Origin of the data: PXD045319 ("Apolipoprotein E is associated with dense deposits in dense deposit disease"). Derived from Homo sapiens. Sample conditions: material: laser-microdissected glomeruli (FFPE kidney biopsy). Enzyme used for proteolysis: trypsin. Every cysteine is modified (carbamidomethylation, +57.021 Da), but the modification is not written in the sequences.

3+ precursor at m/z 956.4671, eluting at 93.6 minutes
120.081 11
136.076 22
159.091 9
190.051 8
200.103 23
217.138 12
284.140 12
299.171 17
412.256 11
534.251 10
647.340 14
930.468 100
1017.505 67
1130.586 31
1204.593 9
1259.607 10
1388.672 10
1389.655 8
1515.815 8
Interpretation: AQVLVNQFWETYEELSPWIEETR
How sure: very likely, 90%
Formula: C132H191N31O41
Monoisotopic mass: 2866.3814 Da
Matched intensity: 86%
Bond coverage: 9 of 22
Neutral mass: 2866.379 Da
Matched peaks:
- 120.081: immonium F
- 136.076: immonium Y
- 159.091: immonium W
- 200.103: b2
- 284.140: internal PW
- 299.171: b3
- 412.256: b4
- 534.251: y4
- 647.340: y5
- 930.468: y7
- 1017.505: y8
- 1130.586: y9
- 1388.672: y11